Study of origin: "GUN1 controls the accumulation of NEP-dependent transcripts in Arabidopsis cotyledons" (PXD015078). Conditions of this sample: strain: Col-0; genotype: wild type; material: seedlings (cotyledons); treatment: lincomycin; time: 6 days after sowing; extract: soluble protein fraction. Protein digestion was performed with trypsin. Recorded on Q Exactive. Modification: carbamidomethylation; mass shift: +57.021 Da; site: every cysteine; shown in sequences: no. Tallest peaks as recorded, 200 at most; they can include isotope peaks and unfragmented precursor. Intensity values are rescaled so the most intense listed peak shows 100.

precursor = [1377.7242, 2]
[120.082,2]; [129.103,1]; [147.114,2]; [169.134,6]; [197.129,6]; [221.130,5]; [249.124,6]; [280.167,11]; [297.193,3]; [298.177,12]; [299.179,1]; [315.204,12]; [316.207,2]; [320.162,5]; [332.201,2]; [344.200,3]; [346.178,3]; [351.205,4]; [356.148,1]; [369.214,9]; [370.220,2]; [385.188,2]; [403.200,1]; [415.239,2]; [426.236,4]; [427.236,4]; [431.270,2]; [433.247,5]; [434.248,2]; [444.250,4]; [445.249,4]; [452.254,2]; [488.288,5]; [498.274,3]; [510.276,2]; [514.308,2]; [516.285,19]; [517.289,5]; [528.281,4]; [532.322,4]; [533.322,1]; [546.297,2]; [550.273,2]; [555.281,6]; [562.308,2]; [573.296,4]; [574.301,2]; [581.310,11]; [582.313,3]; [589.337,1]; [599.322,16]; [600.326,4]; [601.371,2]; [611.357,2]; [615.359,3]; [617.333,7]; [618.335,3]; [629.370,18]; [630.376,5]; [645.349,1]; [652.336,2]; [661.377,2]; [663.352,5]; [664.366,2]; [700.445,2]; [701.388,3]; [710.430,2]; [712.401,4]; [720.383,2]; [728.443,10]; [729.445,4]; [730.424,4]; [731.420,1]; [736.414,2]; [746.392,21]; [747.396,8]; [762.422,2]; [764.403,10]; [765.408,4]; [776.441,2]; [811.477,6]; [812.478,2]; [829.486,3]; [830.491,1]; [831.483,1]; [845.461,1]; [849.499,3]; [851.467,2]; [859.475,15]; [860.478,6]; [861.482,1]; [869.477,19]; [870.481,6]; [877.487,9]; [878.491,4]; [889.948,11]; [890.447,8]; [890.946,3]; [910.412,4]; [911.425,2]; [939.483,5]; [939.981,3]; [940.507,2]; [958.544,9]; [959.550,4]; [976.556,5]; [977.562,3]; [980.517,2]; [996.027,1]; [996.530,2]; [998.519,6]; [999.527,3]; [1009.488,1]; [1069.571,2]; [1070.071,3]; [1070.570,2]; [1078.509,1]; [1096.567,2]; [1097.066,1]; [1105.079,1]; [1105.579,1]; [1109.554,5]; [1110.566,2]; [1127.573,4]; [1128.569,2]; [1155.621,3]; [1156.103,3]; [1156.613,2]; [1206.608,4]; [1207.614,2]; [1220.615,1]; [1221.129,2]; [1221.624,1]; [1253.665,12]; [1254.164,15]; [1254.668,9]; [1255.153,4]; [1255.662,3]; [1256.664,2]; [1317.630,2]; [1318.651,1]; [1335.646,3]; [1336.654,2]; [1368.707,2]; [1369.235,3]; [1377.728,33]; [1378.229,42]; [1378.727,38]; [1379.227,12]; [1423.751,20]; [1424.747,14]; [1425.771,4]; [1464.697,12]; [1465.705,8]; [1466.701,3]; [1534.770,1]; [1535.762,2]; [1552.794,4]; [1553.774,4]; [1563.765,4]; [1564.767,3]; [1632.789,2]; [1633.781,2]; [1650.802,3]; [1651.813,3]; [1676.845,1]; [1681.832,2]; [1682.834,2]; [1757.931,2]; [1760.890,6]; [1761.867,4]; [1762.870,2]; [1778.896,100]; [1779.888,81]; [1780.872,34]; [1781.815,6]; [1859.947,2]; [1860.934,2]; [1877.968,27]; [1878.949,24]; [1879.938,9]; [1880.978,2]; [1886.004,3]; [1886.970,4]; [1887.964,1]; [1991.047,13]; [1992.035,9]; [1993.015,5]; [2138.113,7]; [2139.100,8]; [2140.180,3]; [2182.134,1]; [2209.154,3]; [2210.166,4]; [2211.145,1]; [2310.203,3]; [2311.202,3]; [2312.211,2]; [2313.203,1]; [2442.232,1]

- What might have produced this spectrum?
  TFPVTAFIVPEEPAKEEPAKEEPAK, 99%

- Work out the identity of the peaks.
  y1+ 147.114; y3+ 315.204; y4+ 444.250; y5+ 573.296; y6+ 701.388; y8+ 869.477; y9+ 998.519; y10+ 1127.573; y13+ 1423.751; y14+ 1552.794; y15+ 1681.832; y16+ 1778.896; y16++ 889.948; y17+ 1877.968; y17++ 939.483; y18+ 1991.047; y18++ 996.027; y19+ 2138.113; y20+ 2209.154; y20++ 1105.079; y21+ 2310.203; y23++ 1253.665; b2+ 249.124; b3+ 346.178; b4+ 445.249; b5+ 546.297; b6+ 617.333; b7+ 764.403; b8+ 877.487; b9+ 976.556; b21++ 1156.103; b22++ 1220.615; y1-H2O+ 129.103; y3-H2O+ 297.193; y3-NH3+ 298.177; y4-H2O+ 426.236; y5-H2O+ 555.281; y8-H2O+ 851.467; y9-H2O+ 980.517; y10-H2O+ 1109.554; y14-NH3+ 1535.762; y16-H2O+ 1760.890; y16-NH3+ 1761.867; y17-H2O+ 1859.947; y20-NH3++ 1096.567; b4-H2O+ 427.236; b5-H2O+ 528.281; b6-H2O+ 599.322; b7-H2O+ 746.392; b8-H2O+ 859.475; b9-H2O+ 958.544; a2+ 221.130; a6+ 589.337; parent-H2O++ 1368.707; parent++ 1377.728; int(PV-CO) 169.134; int(PV) 197.129; int(TAF) 320.162; int(AFI) 332.201; int(FPV) 344.200; int(PEE) 356.148; int(PVTA) 369.214; int(AFIV) 431.270; int(TAFI) 433.247; int(PVTAF) 516.285; int(PVTAFI) 629.370; int(PEEPAK) 652.336; immonium F 120.082; y3-NH3+ M+1 299.179; y3+ M+1 316.207; int(PVTA) M+1 370.220; int(TAFI) M+1 434.248; int(PVTAF) M+1 517.289; y5+ M+1 574.301; b6-H2O+ M+1 600.326; b6+ M+1 618.335; int(PVTAFI) M+1 630.376; b7-H2O+ M+1 747.396; b7+ M+1 765.408; b8-H2O+ M+1 860.478; b8-H2O+ M+2 861.482; y8+ M+1 870.481; b8+ M+1 878.491; y16++ M+1 890.447; y16++ M+2 890.946; y17++ M+1 939.981; b9-H2O+ M+1 959.550; b9+ M+1 977.562; y9+ M+1 999.527; y20-NH3++ M+1 1097.066; y20++ M+1 1105.579; y10-H2O+ M+1 1110.566; y10+ M+1 1128.569; b21++ M+1 1156.613; y23++ M+1 1254.164; y23++ M+2 1254.668; parent++ M+1 1378.229; parent++ M+2 1378.727; parent++ M+3 1379.227; y13+ M+1 1424.747; y15+ M+1 1682.834; y16-NH3+ M+1 1762.870; y16+ M+1 1779.888; y18+ M+1 1992.035; y19+ M+1 2139.100; y20+ M+1 2210.166; y21+ M+1 2311.202; y21+ M+2 2312.211; y21+ M+3 2313.203

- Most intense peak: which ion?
  The ion y16+ gives the peak at m/z 1778.896; it corresponds to the last 16 residues (PEEPAKEEPAKEEPAK), charge 1+.